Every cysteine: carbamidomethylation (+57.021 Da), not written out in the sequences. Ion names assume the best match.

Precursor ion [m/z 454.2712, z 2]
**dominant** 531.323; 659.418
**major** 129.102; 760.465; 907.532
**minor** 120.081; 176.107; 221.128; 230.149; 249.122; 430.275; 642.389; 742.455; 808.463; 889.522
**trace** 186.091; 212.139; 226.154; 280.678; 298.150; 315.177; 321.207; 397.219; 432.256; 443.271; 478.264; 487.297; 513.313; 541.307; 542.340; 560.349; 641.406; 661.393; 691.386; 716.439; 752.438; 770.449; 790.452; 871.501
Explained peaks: imm. F at 120.08, int(TK-H2O) at 212.14, a2 at 221.13, int(TK) at 230.15, b2 at 249.12, int(TGR) at 315.18, y6-H2O++ at 321.21, y4 at 430.28, int(KTGR) at 443.27, b4 at 478.26, y5-H2O at 513.31, y5 at 531.32, y6-H2O at 641.41, y6-NH3 at 642.39, y6 at 659.42, b6 at 691.39, y7-H2O at 742.46, y7 at 760.47, b7 at 790.45, precursor at 907.53
Putative peptide: FTKTGRVV
Confidence in the match: 99%
Molecular formula: C41H70N12O11; Monoisotopic mass: 906.5287 Da; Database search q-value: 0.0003; Source protein: Integrin alpha-5 (ITGA5, P08648); Observed mass: 906.528 Da

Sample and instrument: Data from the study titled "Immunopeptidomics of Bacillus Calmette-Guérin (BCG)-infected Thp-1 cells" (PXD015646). Sample details: organism: Homo sapiens infected with Mycobacterium bovis BCG; strain: THP-1; material: macrophage-like cells (PMA-differentiated); treatment: infection with BCG-GFP; extract: HLA class I-bound peptides (W6/32 immunoprecipitation); fraction: pooled odd HPLC fractions. No protease was added before measurement. Instrument: Orbitrap Fusion Lumos.